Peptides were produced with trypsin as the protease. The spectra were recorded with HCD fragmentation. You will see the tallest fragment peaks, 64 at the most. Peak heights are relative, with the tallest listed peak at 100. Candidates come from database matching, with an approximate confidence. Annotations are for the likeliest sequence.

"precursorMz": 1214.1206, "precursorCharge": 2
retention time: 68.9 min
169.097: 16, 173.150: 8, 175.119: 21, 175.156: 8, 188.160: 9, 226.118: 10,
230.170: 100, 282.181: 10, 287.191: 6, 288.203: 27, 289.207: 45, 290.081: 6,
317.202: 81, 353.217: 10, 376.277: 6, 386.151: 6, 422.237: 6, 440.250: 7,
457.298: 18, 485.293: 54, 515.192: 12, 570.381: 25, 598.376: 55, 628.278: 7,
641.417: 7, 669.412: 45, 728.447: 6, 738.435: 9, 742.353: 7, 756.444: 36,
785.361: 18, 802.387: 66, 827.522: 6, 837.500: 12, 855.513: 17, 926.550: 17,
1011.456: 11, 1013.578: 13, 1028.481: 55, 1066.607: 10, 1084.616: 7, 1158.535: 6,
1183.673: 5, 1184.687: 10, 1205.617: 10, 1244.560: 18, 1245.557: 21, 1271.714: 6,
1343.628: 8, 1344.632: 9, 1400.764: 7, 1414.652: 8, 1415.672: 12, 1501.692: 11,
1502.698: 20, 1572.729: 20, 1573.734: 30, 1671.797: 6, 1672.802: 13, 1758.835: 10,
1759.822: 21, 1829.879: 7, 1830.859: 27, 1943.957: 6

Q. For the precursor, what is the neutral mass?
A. 2426.227 Da, the result of (m/z minus 1.00728) times 2.

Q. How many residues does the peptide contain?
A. It has 21 residues.

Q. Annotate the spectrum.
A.
175.12 y1 +R
288.20 y2 +L
802.39 y6
1028.48 y8 +PE
1244.56 y10 +SE
1343.63 y11 +V
1414.65 y12 +A
1501.69 y13 +S
1572.73 y14 +A
1671.80 y15 +V
1758.84 y16 +S
1829.88 y17 +A
317.20 b1 +[TMT6plex]-S
485.29 b3 +PA
598.38 b4 +L
669.41 b5 +A
756.44 b6 +S
855.51 b7 +V
926.55 b8 +A
1013.58 b9 +S
1084.62 b10 +A
785.36 y6-NH3
1011.46 y8-NH3
742.35 y13-H2O++
738.44 b6-H2O
837.50 b7-H2O
1066.61 b10-H2O
289.21 a1
457.30 a3
570.38 a4
641.42 a5
728.45 a6
827.52 a7
1205.62 precursor-NH3++
169.10 int PA
226.12 int PQ
282.18 int PAL
290.08 int C[Carbamidomethyl]E
353.22 int PALA
386.15 int PQC[Carbamidomethyl]
440.25 int PALAS
515.19 int EPQC[Carbamidomethyl]
628.28 int PQC[Carbamidomethyl]EL
230.17 tag ion
1245.56 y10 M+1
1344.63 y11 M+1
1502.70 y13 M+1
1573.73 y14 M+1

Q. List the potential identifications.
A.
- [TMT6plex]-SPALASVASAVSEPEPQC[Carbamidomethyl]ELR (99%)

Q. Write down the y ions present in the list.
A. y1, y2, y6, y8, y10, y11, y12, y13, y14, y15, y16 and y17.

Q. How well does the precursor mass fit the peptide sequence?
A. Theory gives m/z 1214.1230; the error is then -2.0 ppm.